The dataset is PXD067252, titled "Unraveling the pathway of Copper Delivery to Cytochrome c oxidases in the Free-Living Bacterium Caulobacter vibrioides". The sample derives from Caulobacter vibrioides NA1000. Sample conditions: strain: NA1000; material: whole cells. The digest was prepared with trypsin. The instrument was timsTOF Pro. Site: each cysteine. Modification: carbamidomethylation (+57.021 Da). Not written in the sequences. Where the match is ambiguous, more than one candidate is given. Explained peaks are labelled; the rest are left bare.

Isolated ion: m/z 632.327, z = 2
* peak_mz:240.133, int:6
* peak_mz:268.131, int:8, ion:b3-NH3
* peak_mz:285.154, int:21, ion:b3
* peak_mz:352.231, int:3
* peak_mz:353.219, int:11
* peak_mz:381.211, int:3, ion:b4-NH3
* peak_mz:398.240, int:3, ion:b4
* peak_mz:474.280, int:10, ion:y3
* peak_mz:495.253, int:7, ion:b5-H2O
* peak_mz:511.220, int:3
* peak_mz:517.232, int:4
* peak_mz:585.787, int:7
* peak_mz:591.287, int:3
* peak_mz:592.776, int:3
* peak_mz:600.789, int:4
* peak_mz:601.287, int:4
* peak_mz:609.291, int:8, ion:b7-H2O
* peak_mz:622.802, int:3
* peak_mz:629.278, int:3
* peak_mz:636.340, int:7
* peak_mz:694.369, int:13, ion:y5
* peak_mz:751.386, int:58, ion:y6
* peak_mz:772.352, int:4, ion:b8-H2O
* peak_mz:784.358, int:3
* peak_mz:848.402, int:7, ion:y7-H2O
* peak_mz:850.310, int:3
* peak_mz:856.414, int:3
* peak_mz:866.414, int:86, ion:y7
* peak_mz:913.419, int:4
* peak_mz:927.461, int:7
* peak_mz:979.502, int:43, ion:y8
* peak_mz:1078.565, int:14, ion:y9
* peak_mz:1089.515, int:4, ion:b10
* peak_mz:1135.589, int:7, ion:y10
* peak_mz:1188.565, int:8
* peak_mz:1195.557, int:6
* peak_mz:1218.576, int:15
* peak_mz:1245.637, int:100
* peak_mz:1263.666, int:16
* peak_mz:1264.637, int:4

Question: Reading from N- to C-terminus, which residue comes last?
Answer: Residue: arginine (R).

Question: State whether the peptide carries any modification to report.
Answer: The answer is no.

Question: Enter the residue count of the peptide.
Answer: The peptide is 11 residues long.

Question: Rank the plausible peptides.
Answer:
  QGVIDGGYWLR (99%)

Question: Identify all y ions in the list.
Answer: y3, y5, y6, y7, y8, y9 and y10.